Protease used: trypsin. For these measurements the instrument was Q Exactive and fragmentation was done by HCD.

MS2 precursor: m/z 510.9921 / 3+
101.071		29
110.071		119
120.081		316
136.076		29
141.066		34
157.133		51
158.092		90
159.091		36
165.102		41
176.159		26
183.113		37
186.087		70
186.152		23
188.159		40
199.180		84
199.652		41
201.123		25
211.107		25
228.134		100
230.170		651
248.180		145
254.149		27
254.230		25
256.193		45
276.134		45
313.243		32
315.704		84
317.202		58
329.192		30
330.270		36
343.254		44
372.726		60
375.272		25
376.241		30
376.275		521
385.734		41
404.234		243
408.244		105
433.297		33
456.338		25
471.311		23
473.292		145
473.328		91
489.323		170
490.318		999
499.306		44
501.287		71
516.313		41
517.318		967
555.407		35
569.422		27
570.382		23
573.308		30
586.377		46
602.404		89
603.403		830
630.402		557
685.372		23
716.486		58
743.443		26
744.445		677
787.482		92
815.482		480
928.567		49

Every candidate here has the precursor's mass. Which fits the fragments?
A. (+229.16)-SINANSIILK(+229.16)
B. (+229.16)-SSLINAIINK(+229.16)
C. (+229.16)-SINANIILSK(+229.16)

Candidate B. b and y ions matched in the spectrum: 2 for A, 11 for B and 2 for C.

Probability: 99%
Fragment ions: 490.32 (y2+); 517.32 (b3+); 603.40 (y3+); 744.45 (b5+); 230.17 (tag ion); 630.40 (b4+); 376.28 (y1+); 815.48 (b6+); 404.23 (b2+); 489.32 (a3+); 473.29 (y2-NH3+); 228.13 (internal-IN); 787.48 (a6+); 158.09 (internal-NA-CO); 602.40 (a4+); 186.09 (internal-NA); 716.49 (y4+); 317.20 (b1+); 928.57 (b7+); 586.38 (y3-NH3+); 499.31 (b3-H2O+); 183.11 (internal-SL-H2O); 376.24 (a2+); 201.12 (internal-SL)